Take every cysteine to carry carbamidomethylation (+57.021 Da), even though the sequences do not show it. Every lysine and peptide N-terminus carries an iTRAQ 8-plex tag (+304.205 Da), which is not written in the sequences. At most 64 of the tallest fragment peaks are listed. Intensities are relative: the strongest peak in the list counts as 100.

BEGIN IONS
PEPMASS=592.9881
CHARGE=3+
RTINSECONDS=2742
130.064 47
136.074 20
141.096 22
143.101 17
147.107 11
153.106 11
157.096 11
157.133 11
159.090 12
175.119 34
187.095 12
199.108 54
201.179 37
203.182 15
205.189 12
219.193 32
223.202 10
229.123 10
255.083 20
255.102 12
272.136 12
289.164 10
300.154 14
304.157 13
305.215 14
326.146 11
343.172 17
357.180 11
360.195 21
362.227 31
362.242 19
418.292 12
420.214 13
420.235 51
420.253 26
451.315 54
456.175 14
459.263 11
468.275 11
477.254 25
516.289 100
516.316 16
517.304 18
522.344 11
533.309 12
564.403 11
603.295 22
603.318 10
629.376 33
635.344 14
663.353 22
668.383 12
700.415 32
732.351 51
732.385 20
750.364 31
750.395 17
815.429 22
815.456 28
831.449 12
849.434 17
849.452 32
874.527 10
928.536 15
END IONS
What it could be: {"N(+0.98)GWSVLDAIGVANR": "99%"}
PTMs: deamidation on N1 | Chemical formula: C71[13C]7H125N22[15N]O24 | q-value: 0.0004 | Protein: FAD-binding domain-containing protein (Ahy_A03g016771, A0A445E4A6) | Precursor neutral mass: 1775.942 Da
Matched peaks:
mz,ion
175.12,y1+
289.16,y2+
360.20,y3+
459.26,y4+
516.29,y5+
629.38,y6+
700.42,y7+
815.43,y8+
928.54,y9+
420.24,b1+
477.25,b2+
663.35,b3+
750.36,b4+
849.43,b5+
272.14,y2-NH3+
343.17,y3-NH3+
732.35,b4-H2O+
635.34,a3+
300.15,int. LDA
159.09,imm(W)

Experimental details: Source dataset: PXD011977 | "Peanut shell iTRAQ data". Sampled organism(s): Arachis hypogaea. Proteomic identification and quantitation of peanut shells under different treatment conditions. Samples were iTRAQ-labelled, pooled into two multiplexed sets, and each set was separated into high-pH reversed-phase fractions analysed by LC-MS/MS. Experimental condition: run type: fraction series; material: shell; extract: high-pH reversed-phase peptide fraction; itraq channels: mixed treatment conditions. Digestion enzyme: trypsin. These spectra were measured on TripleTOF 5600.